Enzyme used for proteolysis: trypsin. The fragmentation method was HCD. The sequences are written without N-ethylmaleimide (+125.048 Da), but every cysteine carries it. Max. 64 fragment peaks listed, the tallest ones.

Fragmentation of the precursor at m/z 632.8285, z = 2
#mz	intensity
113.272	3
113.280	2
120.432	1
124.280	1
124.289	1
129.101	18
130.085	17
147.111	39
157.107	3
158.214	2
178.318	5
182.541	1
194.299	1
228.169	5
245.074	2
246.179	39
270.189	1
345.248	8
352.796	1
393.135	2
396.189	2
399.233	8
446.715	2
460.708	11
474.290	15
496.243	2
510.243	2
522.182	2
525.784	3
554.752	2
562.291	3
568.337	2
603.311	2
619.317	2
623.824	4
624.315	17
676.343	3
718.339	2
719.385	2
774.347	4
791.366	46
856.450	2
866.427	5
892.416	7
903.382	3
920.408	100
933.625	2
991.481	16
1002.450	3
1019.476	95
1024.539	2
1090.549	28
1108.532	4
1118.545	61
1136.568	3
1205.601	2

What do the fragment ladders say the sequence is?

The precursor ion (m/z 632.8285, charge 2+) has a neutral mass of 1263.642 Da.

For the y series, read from the C-terminus and start from water plus a proton (19.018):
y1 147.111: +128.093 = K
y2 246.179: +99.068 = V
y3 345.248: +99.069 = V
y4 474.290: +129.042 = E
y? 866.427: +392.137 = a gap, left open
Difference between MH+ and the last y ion: 398.22 = a gap, left open

b ladder, read from the N-terminal end, beginning with a proton (1.007):
b2 270.189: +269.182 = a gap that may be L/I + R (this step gives no order)
b3 399.233: +129.044 = possibly E
b4 562.291: +163.058 = Y
b5 619.317: +57.026 = G
b6 676.343: +57.026 = G
b7 791.366: +115.023 = D
b8 920.408: +129.042 = E
b9 1019.476: +99.068 = V
b10 1118.545: +99.069 = V
Delta (MH+ - H2O - last b): 128.09 = K

So far the sequence reads [269.182][129.044]YGGDEVVK, with masses in place of the unread parts.

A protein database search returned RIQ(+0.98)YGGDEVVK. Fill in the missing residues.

269.182 = RI (calculated 269.185)
129.044 = Q(+0.98) (calculated 129.043)
Total: 1263.646 Da calculated, 1263.642 Da from the precursor.

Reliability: almost certain, 99%
Fragment annotation: 129.101 (y1-H2O), 130.085 (y1-NH3), 147.111 (y1), 228.169 (y2-H2O), 245.074 (internal DE), 246.179 (y2), 270.189 (b2), 345.248 (y3), 396.189 (b7++), 399.233 (b3), 460.708 (b8++), 474.290 (y4), 510.243 (b9++), 562.291 (b4), 619.317 (b5), 623.824 (precursor-H2O++), 624.315 (precursor-NH3++), 676.343 (b6), 774.347 (b7-NH3), 791.366 (b7), 866.427 (y8), 892.416 (a8), 903.382 (b8-NH3), 920.408 (b8), 991.481 (a9), 1002.450 (b9-NH3), 1019.476 (b9), 1090.549 (y10-H2O), 1108.532 (y10), 1118.545 (b10)